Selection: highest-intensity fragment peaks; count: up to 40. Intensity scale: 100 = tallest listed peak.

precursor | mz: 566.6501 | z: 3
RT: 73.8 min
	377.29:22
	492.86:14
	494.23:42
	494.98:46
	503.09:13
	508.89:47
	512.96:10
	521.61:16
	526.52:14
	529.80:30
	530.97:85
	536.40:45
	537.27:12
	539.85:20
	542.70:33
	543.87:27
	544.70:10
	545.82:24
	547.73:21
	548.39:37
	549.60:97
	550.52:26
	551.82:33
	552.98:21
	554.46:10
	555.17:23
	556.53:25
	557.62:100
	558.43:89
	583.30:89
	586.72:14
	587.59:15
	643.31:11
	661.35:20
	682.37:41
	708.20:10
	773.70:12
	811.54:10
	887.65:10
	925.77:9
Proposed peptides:
  K(+6)LEPIWNEVGLEMK(+6) | very strong
Chemical formula: C65[13C]12H124N18O22S | Error: +1.4 ppm | Backbone bonds with an ion: 8 of 13 | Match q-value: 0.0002 | Protein: Protein disulfide-isomerase TMX3 (Tmx3, Q8BXZ1)
Annotation: 583.30 = y5, 508.89 = b8^2, 682.37 = y6, 556.53 = y9^2, 377.29 = b3, 661.35 = y11^2, 526.52 = y4, 586.72 = b10^2, 643.31 = b11^2, 708.20 = b12^2, 887.65 = b7, 811.54 = y7

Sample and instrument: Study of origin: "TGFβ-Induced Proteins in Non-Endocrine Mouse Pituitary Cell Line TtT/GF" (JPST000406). Species of origin: Mus musculus. Experimental condition: strain: TtT/GF; material: cultured cells; silac mix: vehicle (light) and SB431542 TGFβ receptor I inhibitor (heavy); fraction: fraction 5. The digesting enzyme was trypsin. Tandem mass spectra were obtained on LTQ Orbitrap. Fragment masses are of low resolution, good to about 0.5 m/z.